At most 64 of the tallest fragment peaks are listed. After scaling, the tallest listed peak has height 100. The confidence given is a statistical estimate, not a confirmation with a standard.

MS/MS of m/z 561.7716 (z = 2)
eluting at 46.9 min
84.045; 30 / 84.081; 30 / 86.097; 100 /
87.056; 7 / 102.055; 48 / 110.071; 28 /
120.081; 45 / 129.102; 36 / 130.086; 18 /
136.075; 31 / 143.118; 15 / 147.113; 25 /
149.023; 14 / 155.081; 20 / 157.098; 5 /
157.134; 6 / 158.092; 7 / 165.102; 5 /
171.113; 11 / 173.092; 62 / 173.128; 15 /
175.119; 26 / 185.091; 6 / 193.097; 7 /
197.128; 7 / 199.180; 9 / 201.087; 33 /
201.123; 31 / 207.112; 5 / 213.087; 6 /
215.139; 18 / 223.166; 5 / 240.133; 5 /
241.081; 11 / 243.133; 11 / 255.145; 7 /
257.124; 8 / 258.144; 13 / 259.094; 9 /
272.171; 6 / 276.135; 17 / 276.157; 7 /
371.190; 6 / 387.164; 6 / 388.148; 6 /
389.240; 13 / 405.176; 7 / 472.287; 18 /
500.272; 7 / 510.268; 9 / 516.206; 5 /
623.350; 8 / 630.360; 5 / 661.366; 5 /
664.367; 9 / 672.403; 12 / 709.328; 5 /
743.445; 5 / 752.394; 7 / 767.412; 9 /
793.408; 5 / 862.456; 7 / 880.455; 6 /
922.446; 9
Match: AEEEFQIEK (0.99)
Elemental formula: C49H75N11O19
Theoretical neutral mass: 1121.5241 Da
Precursor error: +4.1 ppm
Explained intensity: 52%
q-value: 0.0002
Precursor neutral mass: 1121.529 Da
Stretches of unproven order: A1-E2, F5-Q6
Peak identities:
84.045; 30 "E-18 immonium" / 84.081; 30 "K-17 immonium" / 86.097; 100 "L/I immonium" /
87.056; 7 "unassigned" / 102.055; 48 "E immonium" / 110.071; 28 "unassigned" /
120.081; 45 "F immonium" / 129.102; 36 "y(1)-18" / 130.086; 18 "y(1)-17" /
136.075; 31 "unassigned" / 143.118; 15 "unassigned" / 147.113; 25 "y(1)" /
149.023; 14 "unassigned" / 155.081; 20 "unassigned" / 157.098; 5 "unassigned" /
157.134; 6 "unassigned" / 158.092; 7 "unassigned" / 165.102; 5 "unassigned" /
171.113; 11 "unassigned" / 173.092; 62 "a(2)" / 173.128; 15 "unassigned" /
175.119; 26 "unassigned" / 185.091; 6 "unassigned" / 193.097; 7 "unassigned" /
197.128; 7 "unassigned" / 199.180; 9 "unassigned" / 201.087; 33 "b(2)" /
201.123; 31 "unassigned" / 207.112; 5 "unassigned" / 213.087; 6 "unassigned" /
215.139; 18 "unassigned" / 223.166; 5 "unassigned" / 240.133; 5 "unassigned" /
241.081; 11 "unassigned" / 243.133; 11 "unassigned" / 255.145; 7 "unassigned" /
257.124; 8 "unassigned" / 258.144; 13 "y(2)-18" / 259.094; 9 "unassigned" /
272.171; 6 "unassigned" / 276.135; 17 "unassigned" / 276.157; 7 "y(2)" /
371.190; 6 "int(QIE)" / 387.164; 6 "int(EFQ-18)" / 388.148; 6 "unassigned" /
389.240; 13 "y(3)" / 405.176; 7 "int(EFQ)" / 472.287; 18 "unassigned" /
500.272; 7 "y(4)-17" / 510.268; 9 "unassigned" / 516.206; 5 "unassigned" /
623.350; 8 "unassigned" / 630.360; 5 "unassigned" / 661.366; 5 "unassigned" /
664.367; 9 "y(5)" / 672.403; 12 "unassigned" / 709.328; 5 "unassigned" /
743.445; 5 "unassigned" / 752.394; 7 "unassigned" / 767.412; 9 "unassigned" /
793.408; 5 "y(6)" / 862.456; 7 "unassigned" / 880.455; 6 "unassigned" /
922.446; 9 "y(7)"

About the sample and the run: Sample organism: Schistosoma mansoni. Experimental condition: material: male posterior third (back end); time: adult, 45 days after mouse infection; sex: male. Proteolytic enzyme: trypsin.